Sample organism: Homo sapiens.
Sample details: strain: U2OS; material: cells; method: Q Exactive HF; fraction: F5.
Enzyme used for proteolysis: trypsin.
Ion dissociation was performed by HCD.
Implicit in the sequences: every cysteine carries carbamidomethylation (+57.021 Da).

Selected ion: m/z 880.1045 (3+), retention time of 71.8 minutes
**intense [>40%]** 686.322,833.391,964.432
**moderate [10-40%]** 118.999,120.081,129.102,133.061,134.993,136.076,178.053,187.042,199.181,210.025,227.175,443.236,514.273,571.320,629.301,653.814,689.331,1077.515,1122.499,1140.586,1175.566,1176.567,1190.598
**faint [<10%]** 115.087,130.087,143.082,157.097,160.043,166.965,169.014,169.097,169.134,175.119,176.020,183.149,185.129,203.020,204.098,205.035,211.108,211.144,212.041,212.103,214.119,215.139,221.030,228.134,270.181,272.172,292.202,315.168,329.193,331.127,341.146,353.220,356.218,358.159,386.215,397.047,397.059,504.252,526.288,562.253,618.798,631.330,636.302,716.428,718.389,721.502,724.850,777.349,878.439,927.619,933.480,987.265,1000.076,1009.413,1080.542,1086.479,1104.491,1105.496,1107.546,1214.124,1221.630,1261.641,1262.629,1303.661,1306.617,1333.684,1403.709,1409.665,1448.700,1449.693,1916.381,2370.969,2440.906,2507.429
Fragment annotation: 175.119 [y1 +R] | 272.172 [y2 +P] | 329.193 [y3 +G] | 386.215 [y4 +G] | 443.236 [y5 +G] | 514.273 [y6 +A] | 629.301 [y7 +D] | 686.322 [y8 +G] | 833.391 [y9 +F] | 964.432 [y10 +M] | 1077.515 [y11 +L] | 1190.598 [y12 +L] | 1261.641 [y13 +A] | 1403.709 [y15 +AA] | 227.175 [b2 +LI] | 356.218 [b3 +E] | 631.330 [b6 +STS] | 1122.499 [b11] | 1306.617 [b13 +IA] | 1448.700 [b15 +AA] | 526.288 [b5-H2O] | 1104.491 [b11-H2O] | 199.181 [a2] | 115.087 [int(AA-CO)] | 143.082 [int(AA)] | 185.129 [int(AI)] | 212.103 [int(GGP)] | 214.119 [int(AAA)] | 120.081 [imm(F)] | 1105.496 [b11-H2O isotope] | 1449.693 [b15 isotope]
ID: LIESTSTM[Oxidation]DGAIAAALLMFGDAGGGPR 99%
Modified residues: oxidation on M8 | Chemical formula: C112H184N30O39S2 | Calculated mass: 2637.2778 Da | Intensity explained: 55% | Cleavages seen: 19 of 26 | Source protein: SWI/SNF-related matrix-associated actin-dependent regulator of chromatin subfamily A containing DEAD/H box 1 (SMARCAD1, Q9H4L7) | Species: Homo sapiens